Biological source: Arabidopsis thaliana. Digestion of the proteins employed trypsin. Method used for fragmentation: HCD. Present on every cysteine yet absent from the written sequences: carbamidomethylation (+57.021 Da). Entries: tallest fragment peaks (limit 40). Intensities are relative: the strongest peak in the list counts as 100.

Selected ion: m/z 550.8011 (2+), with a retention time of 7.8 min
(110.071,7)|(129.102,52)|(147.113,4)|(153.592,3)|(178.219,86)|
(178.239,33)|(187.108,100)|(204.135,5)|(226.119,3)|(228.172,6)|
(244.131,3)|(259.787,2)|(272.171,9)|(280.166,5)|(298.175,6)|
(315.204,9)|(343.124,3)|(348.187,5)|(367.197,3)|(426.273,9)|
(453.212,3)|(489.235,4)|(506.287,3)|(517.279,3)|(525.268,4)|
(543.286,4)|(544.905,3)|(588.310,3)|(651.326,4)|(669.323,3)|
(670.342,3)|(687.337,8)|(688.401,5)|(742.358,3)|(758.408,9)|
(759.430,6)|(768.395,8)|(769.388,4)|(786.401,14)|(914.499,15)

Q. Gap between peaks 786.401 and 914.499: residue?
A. It works out to 128.098, which fits lysine (K) (residue mass 128.095).

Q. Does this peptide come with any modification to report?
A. Negative.

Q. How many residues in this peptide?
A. 11 residues in total.

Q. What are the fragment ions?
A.
  187.108 y(2)
  226.119 b(2)-H2O
  244.131 b(2)
  298.175 y(3)-NH3
  315.204 y(3)
  426.273 internal PTVK
  489.235 b(5)
  506.287 b(10)^2
  669.323 b(7)-H2O
  687.337 b(7)
  758.408 a(8)
  768.395 b(8)-H2O
  769.388 b(8)-NH3
  786.401 b(8)
  914.499 b(9)

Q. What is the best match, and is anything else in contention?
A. KDGTSPTVKPA
How sure: 99%

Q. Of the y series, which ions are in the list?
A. y2 and y3.

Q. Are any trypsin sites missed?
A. After K1; 1 in total.